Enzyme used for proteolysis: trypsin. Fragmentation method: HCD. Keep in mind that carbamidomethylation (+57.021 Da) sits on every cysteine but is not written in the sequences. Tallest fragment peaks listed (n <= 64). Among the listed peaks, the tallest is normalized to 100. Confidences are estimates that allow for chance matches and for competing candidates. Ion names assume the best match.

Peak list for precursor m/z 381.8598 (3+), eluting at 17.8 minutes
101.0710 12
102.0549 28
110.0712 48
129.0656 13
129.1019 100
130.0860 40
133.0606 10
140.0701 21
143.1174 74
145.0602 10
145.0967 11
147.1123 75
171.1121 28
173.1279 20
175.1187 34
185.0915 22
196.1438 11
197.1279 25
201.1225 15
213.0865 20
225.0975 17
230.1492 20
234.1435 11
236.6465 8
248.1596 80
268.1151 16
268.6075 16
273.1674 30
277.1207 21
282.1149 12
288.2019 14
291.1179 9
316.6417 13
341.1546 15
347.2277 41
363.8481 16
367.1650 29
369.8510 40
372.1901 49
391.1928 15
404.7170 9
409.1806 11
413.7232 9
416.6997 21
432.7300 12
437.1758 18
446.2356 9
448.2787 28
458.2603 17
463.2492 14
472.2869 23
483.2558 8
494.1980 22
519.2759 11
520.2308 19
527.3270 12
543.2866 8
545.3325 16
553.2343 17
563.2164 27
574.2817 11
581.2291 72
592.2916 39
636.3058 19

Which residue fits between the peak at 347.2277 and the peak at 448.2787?
Subtraction gives 101.0510, which matches the residue mass of threonine (T) (101.0477).

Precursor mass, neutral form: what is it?
1142.558 Da, which is the difference m/z − 1.00728 multiplied by 3.

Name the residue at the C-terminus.
Residue: lysine (K).

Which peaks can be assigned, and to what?
147.1123  y_1 +K
248.1596  y_2 +T
347.2277  y_3 +V
448.2787  y_4 +T
545.3325  y_5 +P
273.1674  y_5++
413.7232  y_8++ +HGS
129.1019  y_1-H2O
130.0860  y_1-NH3
230.1492  y_2-H2O
404.7170  y_8-H2O++
213.0865  b_2-H2O
437.1758  b_4-H2O
494.1980  b_5-H2O
581.2291  b_6-H2O
291.1179  b_6-H2O++
102.0549  a_1
110.0712  H immonium

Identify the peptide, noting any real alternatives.
ETSHGSPTVTK (99%)